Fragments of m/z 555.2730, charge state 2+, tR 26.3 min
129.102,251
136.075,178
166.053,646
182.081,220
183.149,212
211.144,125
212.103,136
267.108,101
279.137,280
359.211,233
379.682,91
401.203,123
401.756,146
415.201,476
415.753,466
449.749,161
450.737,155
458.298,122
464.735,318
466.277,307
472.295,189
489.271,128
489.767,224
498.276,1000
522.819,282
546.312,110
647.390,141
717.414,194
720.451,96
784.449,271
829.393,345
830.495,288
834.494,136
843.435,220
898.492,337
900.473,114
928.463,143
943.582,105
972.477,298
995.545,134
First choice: HESRTFAVY
P(correct): 99%
Runners-up: n/a
PTMs: none
Calculated mass: 1108.5302 Da
Precursor mass error: +1.2 ppm
Intensity explained: 26%
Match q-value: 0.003
Protein match: Extracellular sulfatase Sulf-2 (SULF2, Q8IWU5)
Observed mass: 1108.531 Da
Fragment assignments:
129.102,251 [?]
136.075,178 [Imm-Y]
166.053,646 [?]
182.081,220 [y1]
183.149,212 [?]
211.144,125 [?]
212.103,136 [?]
267.108,101 [b2]
279.137,280 [?]
359.211,233 [?]
379.682,91 [b6²⁺]
401.203,123 [?]
401.756,146 [?]
415.201,476 [b7²⁺]
415.753,466 [?]
449.749,161 [?]
450.737,155 [?]
458.298,122 [?]
464.735,318 [b8²⁺]
466.277,307 [?]
472.295,189 [?]
489.271,128 [?]
489.767,224 [?]
498.276,1000 [?]
522.819,282 [?]
546.312,110 [?]
647.390,141 [?]
717.414,194 [?]
720.451,96 [?]
784.449,271 [?]
829.393,345 [b7]
830.495,288 [?]
834.494,136 [?]
843.435,220 [y7]
898.492,337 [?]
900.473,114 [a8]
928.463,143 [b8]
943.582,105 [?]
972.477,298 [y8]
995.545,134 [?]

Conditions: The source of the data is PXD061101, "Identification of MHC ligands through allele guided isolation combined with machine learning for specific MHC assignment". The sample comes from Homo sapiens. Sample conditions: strain: LP-1; material: cell line MHC class I immunopeptides; extract: sequential acetonitrile elution (mix). The spectra come from peptides that were not subjected to protease digestion. Peptides were fragmented with HCD and the spectra were recorded on Q Exactive.